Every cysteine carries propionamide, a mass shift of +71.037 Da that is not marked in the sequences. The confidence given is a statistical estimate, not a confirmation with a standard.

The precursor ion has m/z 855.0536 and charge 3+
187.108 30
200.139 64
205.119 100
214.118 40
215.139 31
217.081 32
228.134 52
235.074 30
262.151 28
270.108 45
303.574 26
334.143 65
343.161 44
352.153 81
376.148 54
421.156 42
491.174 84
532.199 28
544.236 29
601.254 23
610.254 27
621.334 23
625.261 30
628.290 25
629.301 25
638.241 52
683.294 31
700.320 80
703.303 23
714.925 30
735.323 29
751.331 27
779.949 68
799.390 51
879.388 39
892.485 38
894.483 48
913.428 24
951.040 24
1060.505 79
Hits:
1) DTAQQGVVNFPYDDFIQCVM(ox)SV 0.90
Modified residues: oxidation on M20
Calculated monoisotopic mass: 2562.1407 Da
Explained intensity: 62%
Bond coverage: 10 of 21
Source protein: Sorcin (SRI, F6QQY9)
Species: Bos taurus
Assignments: 205.119 y2, 491.174 internal PYDD, 352.153 y3, 700.320 b7, 1060.505 b10, 334.143 y3-H2O, 376.148 internal PYD, 638.241 internal PYDDF, 799.390 b8, 270.108 b3-H2O, 421.156 internal CVM(ox), 214.118 internal VN, 217.081 b2, 683.294 b7-NH3, 235.074 internal M(ox)S, 625.261 y5, 187.108 y2-H2O, 544.236 b5, 735.323 y6-H2O, 751.331 internal PYDDFI, 913.428 b9, 601.254 b6

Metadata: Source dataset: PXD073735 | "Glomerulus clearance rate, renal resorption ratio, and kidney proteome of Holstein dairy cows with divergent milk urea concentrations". This one is from Bos taurus. Proteins were digested with trypsin. Acquisition instrument: Q Exactive HF.